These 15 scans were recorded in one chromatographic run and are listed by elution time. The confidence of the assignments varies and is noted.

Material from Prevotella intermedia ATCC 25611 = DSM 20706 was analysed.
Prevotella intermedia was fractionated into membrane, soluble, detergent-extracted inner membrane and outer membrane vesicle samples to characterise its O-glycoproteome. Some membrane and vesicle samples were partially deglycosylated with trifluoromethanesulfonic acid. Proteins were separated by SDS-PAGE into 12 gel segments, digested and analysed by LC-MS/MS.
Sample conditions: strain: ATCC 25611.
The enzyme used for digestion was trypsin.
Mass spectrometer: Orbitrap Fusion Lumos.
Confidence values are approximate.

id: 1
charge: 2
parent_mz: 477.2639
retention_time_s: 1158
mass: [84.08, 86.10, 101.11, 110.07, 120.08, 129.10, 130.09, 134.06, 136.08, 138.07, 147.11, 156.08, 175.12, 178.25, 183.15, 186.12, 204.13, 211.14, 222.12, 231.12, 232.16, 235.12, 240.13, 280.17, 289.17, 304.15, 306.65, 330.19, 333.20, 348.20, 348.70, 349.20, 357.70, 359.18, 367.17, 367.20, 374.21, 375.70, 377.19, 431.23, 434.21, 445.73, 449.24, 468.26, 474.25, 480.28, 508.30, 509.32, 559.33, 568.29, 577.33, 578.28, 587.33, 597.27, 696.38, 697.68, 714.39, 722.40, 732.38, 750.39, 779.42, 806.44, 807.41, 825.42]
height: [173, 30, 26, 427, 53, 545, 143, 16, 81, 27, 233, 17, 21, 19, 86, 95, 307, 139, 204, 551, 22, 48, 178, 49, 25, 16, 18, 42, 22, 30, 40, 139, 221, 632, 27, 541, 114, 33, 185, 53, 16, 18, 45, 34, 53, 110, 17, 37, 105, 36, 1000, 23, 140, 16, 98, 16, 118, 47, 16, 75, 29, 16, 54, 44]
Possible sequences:
#1 (pyro)-EKHPIYGK (0.70)
Neutral mass: 952.513 Da
What each peak is: imm. K-NH3 (84.08), imm. L/I (86.10), imm. K (101.11), imm. H (110.07), y1-H2O (129.10), y1-NH3 (130.09), imm. Y (136.08), y1 (147.11), int. PI-CO (183.15), y2-H2O (186.12), y2 (204.13), int. PI (211.14), b2-H2O (222.12), int. HP (235.12), b2 (240.13), y5 2+ (289.17), int. HPI (348.20), a3 (349.20), y6 2+ (357.70), b3-H2O (359.18), y3 (367.20), int. PIY (374.21), b6 2+ (375.70), b3 (377.19), int. PIYG (431.23), parent-H2O 2+ (468.26), b4 (474.25), y4 (480.28), a5 (559.33), y5 (577.33), b5 (587.33), y6 (714.39), a6 (722.40), b6-H2O (732.38), b6 (750.39), a7 (779.42), b7 (807.41)

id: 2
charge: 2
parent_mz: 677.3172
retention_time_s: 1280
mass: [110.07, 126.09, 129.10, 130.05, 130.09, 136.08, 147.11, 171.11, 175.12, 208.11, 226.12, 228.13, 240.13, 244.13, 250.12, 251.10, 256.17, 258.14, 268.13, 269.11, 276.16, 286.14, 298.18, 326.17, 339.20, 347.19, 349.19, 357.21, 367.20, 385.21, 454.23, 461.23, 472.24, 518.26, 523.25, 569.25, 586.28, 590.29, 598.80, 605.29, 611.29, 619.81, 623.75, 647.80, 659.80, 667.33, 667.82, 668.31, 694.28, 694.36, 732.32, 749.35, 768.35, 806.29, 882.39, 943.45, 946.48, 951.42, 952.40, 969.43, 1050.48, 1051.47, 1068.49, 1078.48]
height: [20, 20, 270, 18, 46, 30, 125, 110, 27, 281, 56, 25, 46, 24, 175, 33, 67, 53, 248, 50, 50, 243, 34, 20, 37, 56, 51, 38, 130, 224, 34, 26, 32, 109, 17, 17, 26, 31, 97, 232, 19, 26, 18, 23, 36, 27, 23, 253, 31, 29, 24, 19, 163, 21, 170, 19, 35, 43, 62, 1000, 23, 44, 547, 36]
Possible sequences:
#1 (ac)-DKVSNYSGNAEK (0.85)
Modified residues: acetylation on the N-terminus; Chemical formula: C56H88N16O23; Calculated monoisotopic mass: 1352.6208 Da; Precursor error: -0.7 ppm; Share of listed intensity explained: 78%; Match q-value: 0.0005; Neutral mass: 1352.620 Da
What each peak is: y1-H2O (129.10), a1 (130.05), y1-NH3 (130.09), imm. Y (136.08), y1 (147.11), int. YS (251.10), a2 (258.14), b2-H2O (268.13), b2-NH3 (269.11), y2 (276.16), b2 (286.14), y3 (347.19), a3 (357.21), b3-H2O (367.20), b3 (385.21), b4-H2O (454.23), y4 (461.23), b4 (472.24), y5 (518.26), b5-NH3 (569.25), b5 (586.28), y11-NH3 2+ (590.29), y11 2+ (598.80), y6 (605.29), parent-H2O 2+ (668.31), b6-NH3 (732.32), b6 (749.35), y7 (768.35), y8 (882.39), y9-H2O (951.42), y9-NH3 (952.40), y9 (969.43), y10-H2O (1050.48), y10-NH3 (1051.47), y10 (1068.49), b10 (1078.48)

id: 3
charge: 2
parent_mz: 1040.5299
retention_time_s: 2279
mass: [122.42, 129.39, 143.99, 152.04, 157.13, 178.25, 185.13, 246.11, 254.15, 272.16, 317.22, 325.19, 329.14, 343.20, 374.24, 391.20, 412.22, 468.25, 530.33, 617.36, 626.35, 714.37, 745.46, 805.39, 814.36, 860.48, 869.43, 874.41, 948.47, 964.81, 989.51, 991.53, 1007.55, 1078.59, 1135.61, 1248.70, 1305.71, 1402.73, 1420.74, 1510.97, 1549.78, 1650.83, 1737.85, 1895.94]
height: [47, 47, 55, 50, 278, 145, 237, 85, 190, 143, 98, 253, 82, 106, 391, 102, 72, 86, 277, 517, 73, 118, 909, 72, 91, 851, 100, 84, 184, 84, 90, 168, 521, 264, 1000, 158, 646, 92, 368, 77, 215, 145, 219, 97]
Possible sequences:
#1 AISASTEDGLGAFN(deam)KSGVGGIK (0.99)
Modified residues: deamidation on N14; Chemical formula: C89H146N24O33; Calculated monoisotopic mass: 2079.0484 Da; Precursor error: -1.5 ppm; Share of listed intensity explained: 87%; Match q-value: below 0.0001; Neutral mass: 2079.045 Da
What each peak is: a2 (157.13), b2 (185.13), int. SAS (246.11), b3-H2O (254.15), b3 (272.16), y3 (317.22), b4-H2O (325.19), b4 (343.20), y4 (374.24), int. FN(deam)K (391.20), b5-H2O (412.22), y6 (530.33), y7 (617.36), y8 (745.46), b9-H2O (814.36), y9 (860.48), y18 2+ (869.43), y20 2+ (948.47), y10 (1007.55), y11 (1078.59), y12 (1135.61), y13 (1248.70), y14 (1305.71), y15-H2O (1402.73), y15 (1420.74), y16 (1549.78), y17 (1650.83), y18 (1737.85), y20 (1895.94)

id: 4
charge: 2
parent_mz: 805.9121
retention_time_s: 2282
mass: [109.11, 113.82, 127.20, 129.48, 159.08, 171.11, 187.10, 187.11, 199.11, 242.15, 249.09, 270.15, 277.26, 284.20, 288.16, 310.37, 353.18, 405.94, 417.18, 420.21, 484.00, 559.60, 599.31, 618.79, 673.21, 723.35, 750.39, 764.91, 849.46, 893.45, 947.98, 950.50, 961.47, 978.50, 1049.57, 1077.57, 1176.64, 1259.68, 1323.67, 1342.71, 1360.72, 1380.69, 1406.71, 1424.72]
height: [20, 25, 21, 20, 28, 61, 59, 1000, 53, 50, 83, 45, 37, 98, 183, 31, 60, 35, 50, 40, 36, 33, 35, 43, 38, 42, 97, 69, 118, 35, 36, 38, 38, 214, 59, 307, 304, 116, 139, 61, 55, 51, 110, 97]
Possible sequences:
#1 GLLASGNHVEVVM(ox)TPA (0.99)
Modified residues: oxidation on M13; Chemical formula: C69H115N19O23S; Calculated monoisotopic mass: 1609.8134 Da; Precursor error: -2.3 ppm; Share of listed intensity explained: 79%; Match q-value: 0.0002; Neutral mass: 1609.810 Da
What each peak is: int. AS (159.08), b2 (171.11), y2 (187.11), int. TP (199.11), int. M(ox)T (249.09), y3-H2O (270.15), b3 (284.20), y3 (288.16), y4-H2O (417.18), b8 (750.39), b9 (849.46), a10 (950.50), b10-NH3 (961.47), b10 (978.50), a11 (1049.57), b11 (1077.57), b12 (1176.64), b13-CH4SO (1259.68), b13 (1323.67), b14-CH4SO (1360.72), b14-H2O (1406.71), b14 (1424.72)

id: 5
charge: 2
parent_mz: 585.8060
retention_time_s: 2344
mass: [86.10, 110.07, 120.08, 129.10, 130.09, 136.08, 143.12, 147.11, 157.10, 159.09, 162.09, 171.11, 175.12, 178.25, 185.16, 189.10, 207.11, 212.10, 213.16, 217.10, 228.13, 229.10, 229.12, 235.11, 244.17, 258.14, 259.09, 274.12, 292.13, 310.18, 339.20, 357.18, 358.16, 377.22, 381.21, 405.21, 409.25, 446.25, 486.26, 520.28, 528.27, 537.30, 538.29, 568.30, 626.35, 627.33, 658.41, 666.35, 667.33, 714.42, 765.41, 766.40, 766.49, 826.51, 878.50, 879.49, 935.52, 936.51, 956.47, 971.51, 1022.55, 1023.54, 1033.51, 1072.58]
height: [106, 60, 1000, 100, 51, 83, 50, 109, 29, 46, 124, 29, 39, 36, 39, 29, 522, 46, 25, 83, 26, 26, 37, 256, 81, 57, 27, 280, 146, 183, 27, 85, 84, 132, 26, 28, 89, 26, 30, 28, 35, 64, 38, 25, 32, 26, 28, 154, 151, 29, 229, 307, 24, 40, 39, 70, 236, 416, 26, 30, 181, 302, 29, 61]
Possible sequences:
#1 FSGLVEQ(deam)VYK (0.75)
#2 FSGLVEQVYK as its M+1 isotope (0.05)
Neutral mass: 1169.597 Da
What each peak is, assuming the first: imm. L/I (86.10), imm. F (120.08), y1-H2O (129.10), y1-NH3 (130.09), imm. Y (136.08), int. GL-CO (143.12), y1 (147.11), int. GL (171.11), int. LV-CO (185.16), a2 (207.11), int. LV (213.16), b2-H2O (217.10), int. VE (229.12), b2 (235.11), int. SGL (258.14), int. EQ(deam) (259.09), b3-H2O (274.12), b3 (292.13), y2 (310.18), int. VEQ(deam) (358.16), a4 (377.22), b4 (405.21), y3 (409.25), b5-H2O (486.26), y4-H2O (520.28), y4 (538.29), y5 (667.33), y6 (766.40), y7 (879.49), y8 (936.51), y9 (1023.54)

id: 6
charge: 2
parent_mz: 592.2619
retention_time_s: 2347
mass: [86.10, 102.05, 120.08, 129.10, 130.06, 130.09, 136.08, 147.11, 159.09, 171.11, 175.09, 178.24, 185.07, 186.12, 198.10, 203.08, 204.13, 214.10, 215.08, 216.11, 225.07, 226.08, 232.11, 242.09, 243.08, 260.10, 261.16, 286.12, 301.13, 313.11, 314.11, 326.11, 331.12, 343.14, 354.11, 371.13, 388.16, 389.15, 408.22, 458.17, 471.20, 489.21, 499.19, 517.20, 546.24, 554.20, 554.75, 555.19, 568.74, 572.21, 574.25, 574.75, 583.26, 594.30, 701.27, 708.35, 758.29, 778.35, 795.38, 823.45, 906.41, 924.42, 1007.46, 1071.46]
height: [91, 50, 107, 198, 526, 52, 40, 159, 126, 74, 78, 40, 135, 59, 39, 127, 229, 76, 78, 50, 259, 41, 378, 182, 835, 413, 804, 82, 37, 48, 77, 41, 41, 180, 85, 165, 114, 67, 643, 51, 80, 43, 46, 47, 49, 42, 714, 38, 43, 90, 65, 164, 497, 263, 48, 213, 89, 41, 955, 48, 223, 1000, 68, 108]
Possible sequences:
#1 GW(ox)ESNWFGGK (0.75)
Neutral mass: 1182.509 Da
What each peak is: imm. E (102.05), imm. F (120.08), y1-H2O (129.10), y1-NH3 (130.09), y1 (147.11), imm. W (159.09), y2-H2O (186.12), y2 (204.13), a2 (232.11), b2-H2O (242.09), b2 (260.10), y3 (261.16), int. NW (301.13), int. ESN-H2O (313.11), int. ESN (331.12), b3-H2O (371.13), int. SNW (388.16), b3 (389.15), y4 (408.22), b4-H2O (458.17), int. ESNW (517.20), y9-H2O 2+ (554.75), b5-H2O (572.21), parent-H2O 2+ (583.26), y5 (594.30), y6 (708.35), b6-H2O (758.29), y7-NH3 (778.35), y7 (795.38), y8-H2O (906.41), y8 (924.42)

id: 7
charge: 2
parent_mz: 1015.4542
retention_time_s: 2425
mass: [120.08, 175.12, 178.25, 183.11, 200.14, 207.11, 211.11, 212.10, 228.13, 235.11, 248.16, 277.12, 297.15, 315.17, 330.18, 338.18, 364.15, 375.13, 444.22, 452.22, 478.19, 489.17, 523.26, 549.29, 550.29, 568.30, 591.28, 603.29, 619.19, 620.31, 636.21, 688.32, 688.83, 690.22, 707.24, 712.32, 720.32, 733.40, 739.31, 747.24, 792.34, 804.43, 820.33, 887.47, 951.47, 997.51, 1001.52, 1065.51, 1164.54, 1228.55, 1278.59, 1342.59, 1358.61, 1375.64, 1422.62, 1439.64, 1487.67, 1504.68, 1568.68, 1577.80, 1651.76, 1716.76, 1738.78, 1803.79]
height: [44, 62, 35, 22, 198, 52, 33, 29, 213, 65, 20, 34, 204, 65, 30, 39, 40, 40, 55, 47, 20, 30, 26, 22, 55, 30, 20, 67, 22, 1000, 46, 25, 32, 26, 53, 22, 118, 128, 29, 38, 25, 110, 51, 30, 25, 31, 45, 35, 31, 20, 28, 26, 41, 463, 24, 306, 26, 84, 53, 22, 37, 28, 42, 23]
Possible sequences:
#1 NLSFEPNM(diox)NM(ox)ALPANYR (0.90)
Modified residues: dioxidation on M8 and oxidation on M10; Chemical formula: C86H132N24O29S2; Calculated monoisotopic mass: 2028.9033 Da; Precursor error: -4.7 ppm; Share of listed intensity explained: 86%; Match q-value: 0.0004; Neutral mass: 2028.894 Da
What each peak is: imm. F (120.08), y1 (175.12), a2 (200.14), int. SF-CO (207.11), b2-NH3 (211.11), int. PN (212.10), b2 (228.13), int. SF (235.11), int. FE (277.12), b3-H2O (297.15), b3 (315.17), y2 (338.18), int. SFE (364.15), int. PNM(diox) (375.13), b4-H2O (444.22), y3 (452.22), int. PNM(diox)N (489.17), y4 (523.26), b5 (591.28), y5-NH3 (603.29), y5 (620.31), int. PNM(diox)NM(ox) (636.21), b6 (688.32), int. PNM(diox)NM(ox)A (707.24), y12 2+ (720.32), y6 (733.40), y7 (804.43), y8-CH4SO (887.47), y8 (951.47), y9-CH4SO (1001.52), y9 (1065.51), y10-CH4SO (1164.54), y10 (1228.55), y11-CH4SO (1278.59), y11 (1342.59), y12-CH4SO (1375.64), y12-NH3 (1422.62), y12 (1439.64), y13-CH4SO (1504.68), y13 (1568.68), y14-CH4SO (1651.76), y15-CH4SO (1738.78)

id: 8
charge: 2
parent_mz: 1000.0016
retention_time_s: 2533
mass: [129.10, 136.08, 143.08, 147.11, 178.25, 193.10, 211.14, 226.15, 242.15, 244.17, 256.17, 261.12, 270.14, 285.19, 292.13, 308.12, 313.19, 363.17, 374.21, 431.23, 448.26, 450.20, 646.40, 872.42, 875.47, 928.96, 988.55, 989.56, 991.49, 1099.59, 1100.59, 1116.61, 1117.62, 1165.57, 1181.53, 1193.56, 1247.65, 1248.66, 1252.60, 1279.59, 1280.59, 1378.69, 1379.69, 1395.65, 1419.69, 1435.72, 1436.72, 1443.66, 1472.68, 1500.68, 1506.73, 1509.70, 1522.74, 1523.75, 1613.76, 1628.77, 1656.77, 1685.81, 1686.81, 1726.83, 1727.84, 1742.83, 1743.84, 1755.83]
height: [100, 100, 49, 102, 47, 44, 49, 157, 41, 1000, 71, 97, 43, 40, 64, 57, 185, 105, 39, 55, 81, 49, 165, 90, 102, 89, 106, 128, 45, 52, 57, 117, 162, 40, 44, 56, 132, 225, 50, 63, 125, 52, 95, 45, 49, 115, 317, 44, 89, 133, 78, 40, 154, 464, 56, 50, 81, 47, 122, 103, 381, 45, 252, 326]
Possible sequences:
#1 AAIGYSGMMQLNDRFVPK as its M+1 isotope (0.99)
Modified residues: none; Chemical formula: C88H140N24O25S2; Calculated monoisotopic mass: 1996.9863 Da; Share of listed intensity explained: 64%; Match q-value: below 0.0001; Neutral mass: 1997.989 Da (M+1 peak)
What each peak is: y1-H2O (129.10), imm. Y (136.08), b2 (143.08), y1 (147.11), y2-H2O (226.15), int. AIG (242.15), y2 (244.17), b3 (256.17), a4 (285.19), int. GYS (308.12), b4 (313.19), y5 (646.40), y7 (875.47), y8 (988.55), y8 13C (989.56), y9-NH3 (1099.59), y9-NH3 13C (1100.59), y9 (1116.61), y9 13C (1117.62), y10 (1247.65), y10 13C (1248.66), y11 (1378.69), y11 13C (1379.69), y12 (1435.72), y12 13C (1436.72), y13 (1522.74), y13 13C (1523.75), y14 (1685.81), y14 13C (1686.81), y15 (1742.83), y15 13C (1743.84)

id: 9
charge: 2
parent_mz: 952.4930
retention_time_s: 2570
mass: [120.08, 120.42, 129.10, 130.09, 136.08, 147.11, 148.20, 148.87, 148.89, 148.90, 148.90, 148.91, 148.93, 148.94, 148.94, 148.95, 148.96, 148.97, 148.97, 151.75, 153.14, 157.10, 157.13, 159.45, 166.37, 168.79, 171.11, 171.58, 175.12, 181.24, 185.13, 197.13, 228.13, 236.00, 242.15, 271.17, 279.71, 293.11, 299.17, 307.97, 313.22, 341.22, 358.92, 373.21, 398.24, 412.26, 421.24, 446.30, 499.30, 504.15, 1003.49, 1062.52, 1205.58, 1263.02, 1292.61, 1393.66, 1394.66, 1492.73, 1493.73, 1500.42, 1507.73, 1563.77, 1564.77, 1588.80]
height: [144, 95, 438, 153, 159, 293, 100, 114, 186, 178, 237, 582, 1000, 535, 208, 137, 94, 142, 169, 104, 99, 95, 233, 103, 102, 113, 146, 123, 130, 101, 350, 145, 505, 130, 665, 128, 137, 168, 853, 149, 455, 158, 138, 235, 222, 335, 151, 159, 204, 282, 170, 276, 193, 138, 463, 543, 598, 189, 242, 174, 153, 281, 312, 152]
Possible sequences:
#1 IAGVAVTSE(me)NC(cam)NDLSVIK (0.90)
Modified residues: methylation on E9 and carbamidomethylation on C11; Chemical formula: C80H138N22O29S; Calculated monoisotopic mass: 1902.9721 Da; Precursor error: -0.3 ppm; Share of listed intensity explained: 51%; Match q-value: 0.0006; Neutral mass: 1902.971 Da
What each peak is: y1-H2O (129.10), y1-NH3 (130.09), y1 (147.11), a2 (157.13), b2 (185.13), int. AGV (228.13), b3 (242.15), int. AGVA (299.17), a4 (313.22), b4 (341.22), b5 (412.26), y4 (446.30), int. NC(cam)ND (504.15), y9 (1062.52), y10 (1205.58), y11 (1292.61), y12 (1393.66), y12 13C (1394.66), y13 (1492.73), y13 13C (1493.73), y14 (1563.77), y14 13C (1564.77)

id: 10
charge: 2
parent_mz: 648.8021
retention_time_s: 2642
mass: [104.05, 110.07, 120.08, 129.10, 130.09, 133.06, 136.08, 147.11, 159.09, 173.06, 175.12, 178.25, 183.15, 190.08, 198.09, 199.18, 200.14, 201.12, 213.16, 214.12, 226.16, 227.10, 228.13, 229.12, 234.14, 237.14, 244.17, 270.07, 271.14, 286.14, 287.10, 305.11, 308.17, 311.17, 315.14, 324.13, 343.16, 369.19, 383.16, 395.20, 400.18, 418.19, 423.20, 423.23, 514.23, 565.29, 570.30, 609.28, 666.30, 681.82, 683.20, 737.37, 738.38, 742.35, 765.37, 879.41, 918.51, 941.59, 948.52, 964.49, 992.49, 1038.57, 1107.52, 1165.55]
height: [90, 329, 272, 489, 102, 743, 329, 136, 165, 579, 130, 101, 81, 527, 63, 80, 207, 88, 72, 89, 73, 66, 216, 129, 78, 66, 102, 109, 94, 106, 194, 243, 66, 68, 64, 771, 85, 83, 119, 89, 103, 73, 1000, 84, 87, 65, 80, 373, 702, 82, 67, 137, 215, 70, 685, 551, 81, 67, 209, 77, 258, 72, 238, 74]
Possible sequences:
#1 DAHVWGVNLDGN (0.99)
Modified residues: none; Chemical formula: C56H81N17O19; Calculated monoisotopic mass: 1295.5895 Da; Precursor error: +0.1 ppm; Share of listed intensity explained: 69%; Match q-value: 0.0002; Neutral mass: 1295.590 Da
What each peak is: imm. H (110.07), y1 (133.06), imm. W (159.09), y2-NH3 (173.06), y2 (190.08), int. NL-CO (200.14), int. LD-CO (201.12), int. VN (214.12), int. NL (228.13), int. LD (229.12), int. HV (237.14), int. GVN (271.14), int. LDG (286.14), y3-H2O (287.10), y3 (305.11), int. AHV (308.17), b3 (324.13), int. NLD (343.16), a4 (395.20), y4-H2O (400.18), y4 (418.19), b4 (423.20), y5-H2O (514.23), b5 (609.28), b6 (666.30), a7 (737.37), b7 (765.37), b8 (879.41), b9 (992.49), b10 (1107.52)

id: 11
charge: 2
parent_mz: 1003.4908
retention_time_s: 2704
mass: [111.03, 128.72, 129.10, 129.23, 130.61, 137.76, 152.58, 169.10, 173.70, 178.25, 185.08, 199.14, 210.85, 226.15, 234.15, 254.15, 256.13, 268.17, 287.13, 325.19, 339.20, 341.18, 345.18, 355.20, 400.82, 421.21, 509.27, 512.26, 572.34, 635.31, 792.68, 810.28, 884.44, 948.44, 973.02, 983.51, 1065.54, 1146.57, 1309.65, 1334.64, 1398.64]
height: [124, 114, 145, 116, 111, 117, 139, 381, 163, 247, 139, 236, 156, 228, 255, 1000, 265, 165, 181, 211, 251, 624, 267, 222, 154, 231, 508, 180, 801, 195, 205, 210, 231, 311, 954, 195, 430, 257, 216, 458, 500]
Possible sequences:
#1 (+26)-INSPAVGMYVDNM(ox)PIQSK (0.35)
Neutral mass: 2004.967 Da
What each peak is: y1-H2O (129.10), a2 (226.15), y2 (234.15), b2 (254.15), int. SPA (256.13), int. PAV (268.17), int. PAVG (325.19), int. PIQ (339.20), b3 (341.18), y3-NH3 (345.18), int. SPAV (355.20), b4-NH3 (421.21), b5 (509.27), y5 (572.34), y8-CH4SO (884.44), y8 (948.44), y12-CH4SO (1334.64), y12 (1398.64)

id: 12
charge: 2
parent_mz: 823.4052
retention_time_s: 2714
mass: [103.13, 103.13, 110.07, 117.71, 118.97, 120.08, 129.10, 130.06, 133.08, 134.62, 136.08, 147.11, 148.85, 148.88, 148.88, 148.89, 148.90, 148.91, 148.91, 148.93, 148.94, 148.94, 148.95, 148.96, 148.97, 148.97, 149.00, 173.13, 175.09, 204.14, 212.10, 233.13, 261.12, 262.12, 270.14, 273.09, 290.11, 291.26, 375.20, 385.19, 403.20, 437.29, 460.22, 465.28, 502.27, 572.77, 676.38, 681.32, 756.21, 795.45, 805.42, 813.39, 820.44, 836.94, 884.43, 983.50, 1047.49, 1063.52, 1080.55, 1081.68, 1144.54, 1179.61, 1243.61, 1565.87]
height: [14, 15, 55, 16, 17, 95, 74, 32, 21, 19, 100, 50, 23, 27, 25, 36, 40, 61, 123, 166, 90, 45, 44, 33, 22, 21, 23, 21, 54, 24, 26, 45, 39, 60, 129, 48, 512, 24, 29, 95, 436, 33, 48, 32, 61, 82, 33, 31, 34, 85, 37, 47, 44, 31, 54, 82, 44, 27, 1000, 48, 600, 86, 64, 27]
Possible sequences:
#1 SW(ox)LVPYAQYSM(ox)LR (0.75)
Neutral mass: 1644.796 Da
What each peak is: imm. Y (136.08), a2 (262.12), b2 (290.11), a3 (375.20), b3-H2O (385.19), b3 (403.20), int. PYAQ (460.22), b4 (502.27), y9 2+ (572.77), y6 (813.39), y7-CH4SO (820.44), y7 (884.43), y8-CH4SO (983.50), y8 (1047.49), y9-CH4SO (1080.55), y9 (1144.54), y10-CH4SO (1179.61), y10 (1243.61)

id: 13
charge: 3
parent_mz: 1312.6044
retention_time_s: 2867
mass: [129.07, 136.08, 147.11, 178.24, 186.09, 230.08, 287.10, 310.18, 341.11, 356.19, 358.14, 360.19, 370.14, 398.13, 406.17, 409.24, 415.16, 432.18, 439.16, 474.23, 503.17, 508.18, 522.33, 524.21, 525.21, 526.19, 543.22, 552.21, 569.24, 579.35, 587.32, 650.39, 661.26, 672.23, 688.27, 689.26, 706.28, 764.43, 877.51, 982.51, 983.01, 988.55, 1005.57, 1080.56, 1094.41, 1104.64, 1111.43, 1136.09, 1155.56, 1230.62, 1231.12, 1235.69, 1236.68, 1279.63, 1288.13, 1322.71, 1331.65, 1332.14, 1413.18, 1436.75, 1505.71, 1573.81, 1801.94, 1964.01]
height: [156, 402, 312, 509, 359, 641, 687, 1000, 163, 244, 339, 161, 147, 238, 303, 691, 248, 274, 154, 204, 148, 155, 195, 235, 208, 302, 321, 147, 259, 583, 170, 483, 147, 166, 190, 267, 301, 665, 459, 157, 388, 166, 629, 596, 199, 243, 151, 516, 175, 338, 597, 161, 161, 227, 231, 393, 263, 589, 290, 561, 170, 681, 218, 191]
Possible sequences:
#1 NDGAGQYGYNAYSN(deam)GDQPVYNIHNSMVQLNAGIVYK (0.95)
Modified residues: deamidation on N14; Chemical formula: C172H251N47O58S; Calculated monoisotopic mass: 3934.7857 Da; Precursor error: +1.4 ppm; Share of listed intensity explained: 84%; Neutral mass: 3934.791 Da
What each peak is: int. GA (129.07), imm. Y (136.08), y1 (147.11), int. GQ (186.09), b2 (230.08), b3 (287.10), y2 (310.18), b4-NH3 (341.11), int. QLN (356.19), b4 (358.14), int. PVY (360.19), b5-NH3 (398.13), int. GQYG (406.17), y3 (409.24), b5 (415.16), int. PVYN (474.23), y4 (522.33), b6-H2O (525.21), b6-NH3 (526.19), b6 (543.22), y5 (579.35), int. PVYNI (587.32), y6 (650.39), b7-H2O (688.27), b7-NH3 (689.26), b7 (706.28), y7 (764.43), y8 (877.51), y17 2+ (982.51), y9-NH3 (988.55), y9 (1005.57), y19 2+ (1080.56), b11-NH3 (1094.41), y10 (1104.64), y20-NH3 2+ (1136.09), y22 2+ (1230.62), y22 2+ 13C (1231.12), y11 (1235.69), y11 13C (1236.68), y23-NH3 2+ (1279.63), y23 2+ (1288.13), y12 (1322.71), y24 2+ (1331.65), y24 2+ 13C (1332.14), y25 2+ (1413.18), y13 (1436.75), y27 2+ (1505.71), y14 (1573.81), y17 (1964.01)

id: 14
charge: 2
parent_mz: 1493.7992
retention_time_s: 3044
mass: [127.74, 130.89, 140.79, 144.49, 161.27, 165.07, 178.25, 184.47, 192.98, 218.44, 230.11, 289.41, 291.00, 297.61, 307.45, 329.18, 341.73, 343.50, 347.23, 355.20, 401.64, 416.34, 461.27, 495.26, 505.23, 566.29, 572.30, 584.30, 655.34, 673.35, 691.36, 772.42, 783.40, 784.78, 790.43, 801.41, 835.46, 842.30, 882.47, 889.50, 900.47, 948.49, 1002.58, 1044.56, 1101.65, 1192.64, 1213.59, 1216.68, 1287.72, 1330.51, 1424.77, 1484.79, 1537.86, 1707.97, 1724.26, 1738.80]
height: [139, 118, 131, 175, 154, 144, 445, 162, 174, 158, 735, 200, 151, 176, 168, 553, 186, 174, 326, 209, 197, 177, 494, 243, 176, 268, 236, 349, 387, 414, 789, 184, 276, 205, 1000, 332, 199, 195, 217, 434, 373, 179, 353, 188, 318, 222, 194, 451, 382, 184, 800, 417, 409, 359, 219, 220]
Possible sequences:
#1 TQVTTAAQVNTYGILHADVLVVTENSLK as its M+1 isotope (0.99)
Modified residues: none; Chemical formula: C131H217N35O44; Calculated monoisotopic mass: 2984.5819 Da; Share of listed intensity explained: 65%; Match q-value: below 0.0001; Neutral mass: 2985.584 Da (M+1 peak)
What each peak is: b2 (230.11), b3 (329.18), y3 (347.23), y4 (461.27), y5-H2O (572.30), b6-H2O (584.30), b7-H2O (655.34), b7 (673.35), y6 (691.36), y7-H2O (772.42), b8-H2O (783.40), y7 (790.43), b8 (801.41), b9-H2O (882.47), y8 (889.50), b9 (900.47), y9 (1002.58), y10 (1101.65), y22 2+ (1192.64), y11 (1216.68), y12 (1287.72), y13 (1424.77), parent-NH3 2+ (1484.79), y14 (1537.86), y16 (1707.97)

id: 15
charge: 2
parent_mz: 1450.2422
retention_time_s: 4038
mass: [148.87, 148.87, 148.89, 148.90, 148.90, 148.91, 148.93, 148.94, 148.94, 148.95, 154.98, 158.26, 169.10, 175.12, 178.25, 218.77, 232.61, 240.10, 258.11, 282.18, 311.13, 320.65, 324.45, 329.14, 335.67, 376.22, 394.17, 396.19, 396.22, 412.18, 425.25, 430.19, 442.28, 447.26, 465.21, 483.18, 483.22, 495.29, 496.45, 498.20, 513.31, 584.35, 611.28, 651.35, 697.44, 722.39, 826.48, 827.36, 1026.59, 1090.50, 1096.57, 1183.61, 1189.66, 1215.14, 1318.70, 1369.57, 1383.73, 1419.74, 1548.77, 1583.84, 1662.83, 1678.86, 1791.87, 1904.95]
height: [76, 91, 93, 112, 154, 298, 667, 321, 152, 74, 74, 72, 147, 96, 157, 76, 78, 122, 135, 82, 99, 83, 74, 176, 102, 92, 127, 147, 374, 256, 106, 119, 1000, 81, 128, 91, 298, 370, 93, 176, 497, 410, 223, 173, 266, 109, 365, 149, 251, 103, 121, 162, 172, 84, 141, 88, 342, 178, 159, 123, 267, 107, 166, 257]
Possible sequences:
#1 (ac)-TNATAPAINVLENETEYTVELAAPGLR (0.85)
Modified residues: acetylation on the N-terminus; Chemical formula: C126H203N33O45; Calculated monoisotopic mass: 2898.4611 Da; Precursor error: +3.0 ppm; Share of listed intensity explained: 53%; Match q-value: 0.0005; Neutral mass: 2898.470 Da
What each peak is: int. AP (169.10), y1 (175.12), b2-H2O (240.10), b2 (258.11), int. PAI (282.18), b3-H2O (311.13), b3 (329.14), int. PAIN (396.22), b4-H2O (412.18), y4-NH3 (425.25), b4 (430.19), y4 (442.28), b5-H2O (483.22), int. PAINV (495.29), y5 (513.31), y6 (584.35), y7 (697.44), y8 (826.48), y10 (1026.59), y11 (1189.66), y12 (1318.70), y13 (1419.74), y15 (1662.83), y16 (1791.87), y17 (1904.95)